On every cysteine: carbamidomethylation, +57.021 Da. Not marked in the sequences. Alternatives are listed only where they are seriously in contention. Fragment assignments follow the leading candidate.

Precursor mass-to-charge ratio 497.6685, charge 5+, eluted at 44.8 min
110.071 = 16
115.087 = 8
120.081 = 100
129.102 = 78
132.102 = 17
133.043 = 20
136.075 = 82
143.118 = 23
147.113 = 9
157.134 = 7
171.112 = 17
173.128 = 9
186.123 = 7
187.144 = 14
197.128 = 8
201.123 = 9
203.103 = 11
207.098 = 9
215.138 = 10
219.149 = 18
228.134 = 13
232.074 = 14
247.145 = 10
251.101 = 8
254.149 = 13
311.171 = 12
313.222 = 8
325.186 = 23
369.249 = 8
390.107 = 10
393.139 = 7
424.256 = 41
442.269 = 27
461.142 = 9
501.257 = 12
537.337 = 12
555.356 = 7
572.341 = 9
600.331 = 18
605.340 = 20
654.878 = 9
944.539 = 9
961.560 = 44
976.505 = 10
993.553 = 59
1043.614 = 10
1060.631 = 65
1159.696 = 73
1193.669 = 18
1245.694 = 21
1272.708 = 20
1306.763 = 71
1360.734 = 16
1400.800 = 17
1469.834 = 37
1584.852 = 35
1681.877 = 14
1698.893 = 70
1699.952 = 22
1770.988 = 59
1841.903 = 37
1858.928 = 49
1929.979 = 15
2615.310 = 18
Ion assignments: {"y1 +K": 147.11, "y8": 961.56, "y9 +V": 1060.63, "y10 +V": 1159.70, "y11 +F": 1306.76, "y12 +Y": 1469.83, "y13 +D": 1584.85, "y14 +N": 1698.89, "y15 +C": 1858.93, "y16 +A": 1929.98, "b2 +VA": 171.11, "b3 +G": 228.13, "b5 +LT": 442.27, "b6 +I": 555.36, "y1-H2O": 129.10, "y8-NH3": 944.54, "y14-NH3": 1681.88, "y15-NH3": 1841.90, "b6-H2O": 537.34, "a2": 143.12, "int(KG)": 186.12, "int(LT-CO)": 187.14, "int(LT-H2O)": 197.13, "int(LT)": 215.14, "int(FV-CO)": 219.15, "int(AC)": 232.07, "int(FV)": 247.15, "int(CND)": 390.11, "int(NDY)": 393.14, "int(ACND)": 461.14, "imm(F)": 120.08, "imm(C(cam))": 133.04, "imm(Y)": 136.08}
Peptide candidates:
#1 VAGLTIACNDYFVVNMKQKGKK (very high, 99%)
Mods: only the fixed ones
Molecular formula: C110H182N30O31S2
Calculated monoisotopic mass: 2483.3029 Da
Precursor mass error: +1.3 ppm
Cleavages seen: 13 of 21
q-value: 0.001
Taxon: Mus musculus
Neutral mass: 2483.306 Da

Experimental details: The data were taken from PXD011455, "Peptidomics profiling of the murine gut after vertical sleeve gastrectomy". The sample under study is from Mus musculus. Conditions of this sample: extract: 80% acetonitrile supernatant, HLB solid phase extraction, reduced and alkylated peptides. The analysis was done without digesting the sample with a protease. Measurements were performed with Q Exactive as the instrument.